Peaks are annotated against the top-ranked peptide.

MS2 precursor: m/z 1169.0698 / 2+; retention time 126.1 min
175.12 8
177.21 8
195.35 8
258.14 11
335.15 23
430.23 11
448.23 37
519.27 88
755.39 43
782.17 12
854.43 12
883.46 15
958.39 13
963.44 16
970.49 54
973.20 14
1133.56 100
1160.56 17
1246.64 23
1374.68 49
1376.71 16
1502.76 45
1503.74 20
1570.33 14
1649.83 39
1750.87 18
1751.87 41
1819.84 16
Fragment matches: 175.12: y1 +R, 335.15: y2 +C[Carbamidomethyl], 448.23: y3 +L, 519.27: y4 +A, 755.39: y6 +HV, 883.46: y7 +Q, 970.49: y8 +S, 1133.56: y9 +Y, 1246.64: y10 +I, 1374.68: y11 +Q, 1502.76: y12 +Q, 1649.83: y13 +F, 1750.87: y14 +T, 258.14: b3 +SGL, 963.44: b9, 1160.56: precursor-NH3(2+)
Candidate: SGLEEATFQQIYSQHVALC[Carbamidomethyl]R (very high)
PTMs: carbamidomethylation on C19
Calculated monoisotopic mass: 2336.1219 Da
Error: +1.3 ppm
Bonds covered: 14 of 19
Protein's organism: Homo sapiens
Neutral mass: 2336.125 Da

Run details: Species of origin: Homo sapiens. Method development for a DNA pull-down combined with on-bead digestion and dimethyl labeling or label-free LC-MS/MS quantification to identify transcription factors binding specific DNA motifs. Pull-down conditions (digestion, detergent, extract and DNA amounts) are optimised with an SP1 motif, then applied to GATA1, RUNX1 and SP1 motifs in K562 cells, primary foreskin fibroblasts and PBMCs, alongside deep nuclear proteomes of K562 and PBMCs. The sample: strain: K562; treatment: none (nuclear proteome); extract: nuclear extract, FASP digest; method: label-free, SAX fractionation; fraction: SAX pH 4. Proteins were subjected to digestion with trypsin. Peptides were fragmented with HCD.